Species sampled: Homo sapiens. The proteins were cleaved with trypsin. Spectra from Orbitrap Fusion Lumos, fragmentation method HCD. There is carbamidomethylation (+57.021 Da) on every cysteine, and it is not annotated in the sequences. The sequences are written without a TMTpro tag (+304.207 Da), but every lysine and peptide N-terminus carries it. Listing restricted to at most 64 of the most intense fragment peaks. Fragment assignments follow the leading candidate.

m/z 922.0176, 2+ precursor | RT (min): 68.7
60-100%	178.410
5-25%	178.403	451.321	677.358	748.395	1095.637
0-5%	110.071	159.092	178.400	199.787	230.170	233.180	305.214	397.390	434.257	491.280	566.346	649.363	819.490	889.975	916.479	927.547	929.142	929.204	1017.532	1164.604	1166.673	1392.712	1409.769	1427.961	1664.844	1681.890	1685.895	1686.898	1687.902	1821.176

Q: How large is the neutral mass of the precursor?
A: 1842.021 Da, which is the difference m/z − 1.00728 multiplied by 2.

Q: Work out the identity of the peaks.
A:
* 451.321 = y1 +K
* 566.346 = y2 +D
* 927.547 = y5 +TFI
* 1095.637 = y7 +PA
* 1166.673 = y8 +A
* 1409.769 = y10 +GW
* 434.257 = b1 +E
* 491.280 = b2 +G
* 677.358 = b3 +W
* 748.395 = b4 +A
* 916.479 = b6 +PA
* 1017.532 = b7 +T
* 1164.604 = b8 +F
* 1392.712 = b10 +ID
* 649.363 = a3
* 159.092 = imm W
* 305.214 = cleaved tag

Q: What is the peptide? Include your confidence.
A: EGWAPATFIDK
P(correct): 0.99

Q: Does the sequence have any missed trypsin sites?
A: It has none.

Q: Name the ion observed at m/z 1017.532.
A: For m/z 1017.532, the assignment is b7: the first 7 residues (EGWAPAT), charge 1+.